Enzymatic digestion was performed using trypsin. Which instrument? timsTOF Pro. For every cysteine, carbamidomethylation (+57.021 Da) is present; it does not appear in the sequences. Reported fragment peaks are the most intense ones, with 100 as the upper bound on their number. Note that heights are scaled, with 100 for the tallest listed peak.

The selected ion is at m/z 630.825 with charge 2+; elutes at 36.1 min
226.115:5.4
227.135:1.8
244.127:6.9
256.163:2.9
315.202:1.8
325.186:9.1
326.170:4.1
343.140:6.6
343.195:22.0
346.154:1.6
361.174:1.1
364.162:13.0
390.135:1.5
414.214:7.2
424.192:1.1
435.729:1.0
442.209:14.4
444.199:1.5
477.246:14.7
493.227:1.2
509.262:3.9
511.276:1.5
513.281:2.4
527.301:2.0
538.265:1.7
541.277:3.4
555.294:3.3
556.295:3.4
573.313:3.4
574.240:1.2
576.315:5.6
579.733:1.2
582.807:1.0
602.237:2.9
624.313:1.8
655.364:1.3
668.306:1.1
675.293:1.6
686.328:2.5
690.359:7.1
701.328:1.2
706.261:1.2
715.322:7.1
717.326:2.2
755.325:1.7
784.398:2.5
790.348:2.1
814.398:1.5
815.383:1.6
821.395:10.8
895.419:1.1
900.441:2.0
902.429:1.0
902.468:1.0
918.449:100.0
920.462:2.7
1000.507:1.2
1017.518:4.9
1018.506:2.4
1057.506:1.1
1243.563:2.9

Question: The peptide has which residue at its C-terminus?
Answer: It is lysine (K).

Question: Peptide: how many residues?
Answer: Residue count: 11.

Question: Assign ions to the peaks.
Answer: y3 +CGK 364.162; y4 +L 477.246; y5 +V 576.315; y6 +N 690.359; y7 +M 821.395; y8 +P 918.449; y9 +V 1017.518; y9++ 509.262; y10++ +K 573.313; b2 +DK 244.127; b3 +V 343.195; b7 784.398; b9 +LC 1057.506; y3-H2O 346.154; b2-H2O 226.115; b3-H2O 325.186; b3-NH3 326.170; b6-NH3 668.306; a3 315.202; internal PMN 343.140; internal VPMN 442.209; internal PMNVL 555.294; internal PMNVLC 715.322

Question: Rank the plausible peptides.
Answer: DKVPMNVLCGK (prob. 99%)

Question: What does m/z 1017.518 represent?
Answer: It is y9 at m/z 1017.518: the last 9 residues (VPMNVLCGK), charge 1+.

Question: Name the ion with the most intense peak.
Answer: You are looking at y8 at m/z 918.449, which corresponds to the last 8 residues (PMNVLCGK), charge 1+.

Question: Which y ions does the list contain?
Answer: y3, y4, y5, y6, y7, y8, y9 and y10.

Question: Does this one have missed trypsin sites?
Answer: 1 in total, after K2.